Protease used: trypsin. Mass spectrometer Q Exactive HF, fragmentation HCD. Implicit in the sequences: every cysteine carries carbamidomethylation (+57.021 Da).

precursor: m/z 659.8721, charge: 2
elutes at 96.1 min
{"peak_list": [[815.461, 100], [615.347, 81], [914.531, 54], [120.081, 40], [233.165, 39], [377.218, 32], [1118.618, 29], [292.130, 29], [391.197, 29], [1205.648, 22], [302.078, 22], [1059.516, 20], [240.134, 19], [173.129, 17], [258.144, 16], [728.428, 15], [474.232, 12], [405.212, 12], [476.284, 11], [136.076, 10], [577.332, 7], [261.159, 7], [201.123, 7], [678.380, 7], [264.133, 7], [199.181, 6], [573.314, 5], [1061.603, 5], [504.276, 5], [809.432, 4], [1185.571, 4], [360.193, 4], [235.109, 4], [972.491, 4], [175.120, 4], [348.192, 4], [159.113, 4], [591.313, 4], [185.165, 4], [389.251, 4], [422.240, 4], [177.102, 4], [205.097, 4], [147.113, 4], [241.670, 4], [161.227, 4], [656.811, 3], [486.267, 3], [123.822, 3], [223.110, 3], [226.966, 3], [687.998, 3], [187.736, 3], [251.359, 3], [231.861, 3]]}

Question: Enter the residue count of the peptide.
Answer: Number of residues: 12.

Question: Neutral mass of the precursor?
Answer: The value is 1317.730 Da, the product of (m/z − 1.00728) and 2.

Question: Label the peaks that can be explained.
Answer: y1+ +R = 175.12; y3+ +LT = 389.25; y5+ +PE = 615.35; y6+ +L = 728.43; y7+ +S = 815.46; y8+ +V = 914.53; y9+ +F = 1061.60; y10+ +G = 1118.62; y11+ +S = 1205.65; b2+ +IS = 201.12; b3+ +G = 258.14; b4+ +F = 405.21; b5+ +V = 504.28; b6+ +S = 591.31; b3-H2O+ = 240.13; b5-H2O+ = 486.27; a2+ = 173.13; a4+ = 377.22; a5+ = 476.28; internal-GF-CO = 177.10; internal-GF = 205.10; internal-SGF = 292.13; internal-SGFV = 391.20; immonium F = 120.08

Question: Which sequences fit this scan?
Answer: ISGFVSLPELTR
Conf.: almost certain, 99%
Also possible: none

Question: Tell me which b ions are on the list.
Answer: b2, b3, b4, b5 and b6.

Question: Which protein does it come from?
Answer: DNA mismatch repair protein MutL (mutL, A0A3Q8C934, Liquorilactobacillus hordei), residues 232 to 243.

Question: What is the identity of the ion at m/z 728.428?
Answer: m/z 728.428, ion y6+, the last 6 residues (LPELTR), charge 1+.